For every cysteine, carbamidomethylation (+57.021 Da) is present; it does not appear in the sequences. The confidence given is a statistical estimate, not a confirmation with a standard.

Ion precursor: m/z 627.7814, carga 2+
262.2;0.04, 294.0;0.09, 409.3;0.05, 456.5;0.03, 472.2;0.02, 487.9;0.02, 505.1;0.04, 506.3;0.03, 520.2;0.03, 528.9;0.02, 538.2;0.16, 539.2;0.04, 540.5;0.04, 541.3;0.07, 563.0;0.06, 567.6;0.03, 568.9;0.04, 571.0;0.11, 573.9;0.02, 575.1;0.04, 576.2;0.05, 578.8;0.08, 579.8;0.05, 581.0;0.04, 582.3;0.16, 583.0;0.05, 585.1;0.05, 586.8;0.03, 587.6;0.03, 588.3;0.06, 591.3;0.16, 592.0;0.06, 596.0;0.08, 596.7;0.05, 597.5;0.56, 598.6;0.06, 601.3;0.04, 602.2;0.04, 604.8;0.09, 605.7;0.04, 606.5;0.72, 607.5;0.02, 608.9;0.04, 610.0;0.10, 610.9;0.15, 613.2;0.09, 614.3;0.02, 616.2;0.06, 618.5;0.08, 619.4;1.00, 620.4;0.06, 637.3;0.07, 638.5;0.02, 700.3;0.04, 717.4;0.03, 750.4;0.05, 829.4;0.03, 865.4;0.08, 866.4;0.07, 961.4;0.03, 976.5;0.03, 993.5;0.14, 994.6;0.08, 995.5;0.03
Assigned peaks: 262.2 is b2; 294.0 is y2; 409.3 is y3; 505.1 is b4; 520.2 is y4-H2O; 538.2 is y4; 539.2 is y4+i; 601.3 is b5-NH3; 637.3 is y5; 638.5 is y5+i; 700.3 is b6-NH3; 717.4 is b6; 750.4 is y6; 829.4 is b7-NH3; 865.4 is y7; 961.4 is b8; 976.5 is y8-NH3; 993.5 is y8; 994.6 is y8+i
First choice: [+43.0058]-SMQDLVEDFK
Confidence in the match: 75%
Other contenders: none
Measured neutral mass: 1253.548 Da

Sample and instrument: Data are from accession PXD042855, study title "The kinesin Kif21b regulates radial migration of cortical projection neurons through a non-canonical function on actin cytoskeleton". The analysed material came from Mus musculus. Sample details: material: brain cortex; time: embryonic day 18. enzyme=trypsin. The measurements used Orbitrap Exploris 480 as the mass spectrometer and CID for fragmentation. Expect fragment mass errors of up to 0.5 m/z.